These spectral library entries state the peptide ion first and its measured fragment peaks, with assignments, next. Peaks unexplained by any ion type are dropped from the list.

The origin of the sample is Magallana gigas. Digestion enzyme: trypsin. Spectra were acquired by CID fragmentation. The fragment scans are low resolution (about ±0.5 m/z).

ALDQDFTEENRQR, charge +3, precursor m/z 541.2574
    m/z=480.04 | intensity=2 | assignment=y11+++
    m/z=517.86 | intensity=4 | assignment=y12+++
    m/z=598.07 | intensity=5 | assignment=y9++
    m/z=662.06 | intensity=11 | assignment=y10++
    m/z=719.58 | intensity=100 | assignment=y11++
Confidence in the match: 0.99

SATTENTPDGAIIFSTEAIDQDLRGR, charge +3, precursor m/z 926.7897
    m/z=372.78 | intensity=2 | assignment=y6++
    m/z=472.26 | intensity=3 | assignment=b5-H2O
    m/z=490.25 | intensity=2 | assignment=b5
    m/z=687.35 | intensity=6 | assignment=b7-H2O
    m/z=705.36 | intensity=4 | assignment=b7
    m/z=834.86 | intensity=8 | assignment=y23-H2O+++ or y23-NH3+++
    m/z=840.75 | intensity=4 | assignment=y23+++
    m/z=868.51 | intensity=27 | assignment=b17++
    m/z=874.49 | intensity=10 | assignment=y24+++
    m/z=903.27 | intensity=2 | assignment=y16++
    m/z=1037.87 | intensity=100 | assignment=y19++
    m/z=1079.15 | intensity=3 | assignment=y20-H2O++
    m/z=1088.37 | intensity=25 | assignment=y20++
    m/z=1136.12 | intensity=13 | assignment=y21-H2O++
    m/z=1145.41 | intensity=43 | assignment=y21++
    m/z=1201.08 | intensity=11 | assignment=y22-NH3++ or y22-H2O++
    m/z=1209.93 | intensity=14 | assignment=y22++
    m/z=1260.40 | intensity=10 | assignment=y23++
Confidence in the match: 0.99

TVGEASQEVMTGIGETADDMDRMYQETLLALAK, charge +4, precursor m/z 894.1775
    m/z=402.32 | intensity=13 | assignment=y4
    m/z=515.30 | intensity=17 | assignment=y5
    m/z=628.32 | intensity=11 | assignment=y6
    m/z=729.68 | intensity=14 | assignment=y7
    m/z=822.63 | intensity=13 | assignment=b17-H2O++
    m/z=848.38 | intensity=11 | assignment=y23+++
    m/z=858.52 | intensity=17 | assignment=y8
    m/z=859.45 | intensity=8 | assignment=y8 isotope
    m/z=883.38 | intensity=6 | assignment=b9-H2O
    m/z=957.35 | intensity=28 | assignment=y16++
    m/z=986.38 | intensity=12 | assignment=y9
    m/z=992.74 | intensity=38 | assignment=y17++
    m/z=1032.57 | intensity=7 | assignment=b10
    m/z=1042.92 | intensity=18 | assignment=y18++
    m/z=1063.18 | intensity=10 | assignment=y29+++
    m/z=1107.84 | intensity=38 | assignment=y19++
    m/z=1125.50 | intensity=55 | assignment=y31+++
    m/z=1136.30 | intensity=100 | assignment=y20++
    m/z=1147.69 | intensity=14 | assignment=b22++
    m/z=1190.48 | intensity=10 | assignment=b12
    m/z=1191.46 | intensity=6 | assignment=b12 isotope
    m/z=1192.66 | intensity=11 | assignment=y21++
    m/z=1221.26 | intensity=15 | assignment=y22++
    m/z=1271.58 | intensity=9 | assignment=y23++
    m/z=1294.81 | intensity=22 | assignment=b24++
    m/z=1337.30 | intensity=6 | assignment=y24++
    m/z=1358.67 | intensity=6 | assignment=b25++
Confidence in the match: 0.99

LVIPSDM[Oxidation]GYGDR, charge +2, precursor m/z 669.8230
    m/z=213.12 | intensity=8 | assignment=b2
    m/z=326.13 | intensity=4 | assignment=b3
    m/z=507.43 | intensity=100 | assignment=y9++
    m/z=563.86 | intensity=47 | assignment=y10++
    m/z=661.14 | intensity=30 | assignment=p-H2O++
    m/z=714.34 | intensity=4 | assignment=y6
    m/z=715.47 | intensity=1 | assignment=y6 isotope
    m/z=1013.38 | intensity=89 | assignment=y9
    m/z=1014.53 | intensity=20 | assignment=y9 isotope
    m/z=1049.38 | intensity=2 | assignment=b10
    m/z=1126.41 | intensity=6 | assignment=y10
Confidence in the match: 0.99